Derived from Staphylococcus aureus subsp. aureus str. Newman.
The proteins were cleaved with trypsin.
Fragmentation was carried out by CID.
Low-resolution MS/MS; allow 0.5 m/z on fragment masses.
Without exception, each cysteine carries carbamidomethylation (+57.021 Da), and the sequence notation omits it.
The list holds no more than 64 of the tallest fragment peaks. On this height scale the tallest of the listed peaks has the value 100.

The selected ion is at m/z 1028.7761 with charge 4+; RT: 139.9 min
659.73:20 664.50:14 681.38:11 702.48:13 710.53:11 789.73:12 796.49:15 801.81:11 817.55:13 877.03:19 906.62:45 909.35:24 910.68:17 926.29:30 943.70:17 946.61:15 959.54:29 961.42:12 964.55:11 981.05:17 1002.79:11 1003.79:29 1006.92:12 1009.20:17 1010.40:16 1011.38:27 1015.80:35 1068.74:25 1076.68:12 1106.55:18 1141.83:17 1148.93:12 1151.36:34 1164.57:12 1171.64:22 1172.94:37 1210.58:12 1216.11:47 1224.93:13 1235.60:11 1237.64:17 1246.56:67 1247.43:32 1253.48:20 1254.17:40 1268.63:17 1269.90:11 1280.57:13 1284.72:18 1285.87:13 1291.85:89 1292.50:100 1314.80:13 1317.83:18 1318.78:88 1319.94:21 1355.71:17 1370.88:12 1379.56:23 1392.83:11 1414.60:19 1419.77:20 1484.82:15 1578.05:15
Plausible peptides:
#1 THDIEAEIFDLAEK(+8.01)PLNQLDFSGTTPSIDEIK(+8.01)QNMK(+8.01), 0.99
Elemental formula: C161[13C]18H283N39[15N]6O62S
Error: +5.6 ppm
Matched intensity: 35%
Cleavages seen: 15 of 35
Order not fixed by the main ion series: T1-E5, A6-E7, I8-D10, P15-L16, N17-D20, G23-T24, P26-D29, E30-I31, K32-K36
Marked peaks:
- y5, 664.50
- y12(2+), 710.53
- y14(2+), 789.73
- b7, 796.49
- y7, 906.62
- y20(2+), 1141.83
- b20(2+), 1151.36
- b10, 1171.64
- y31(3+), 1172.94
- b21(2+), 1224.93
- y22(2+), 1246.56
- b11, 1284.72
- b11+i, 1285.87
- y23(2+), 1314.80
- y11, 1318.78
- y11+i, 1319.94
- b12, 1355.71
- y24(2+), 1379.56
- y12, 1419.77
- b13, 1484.82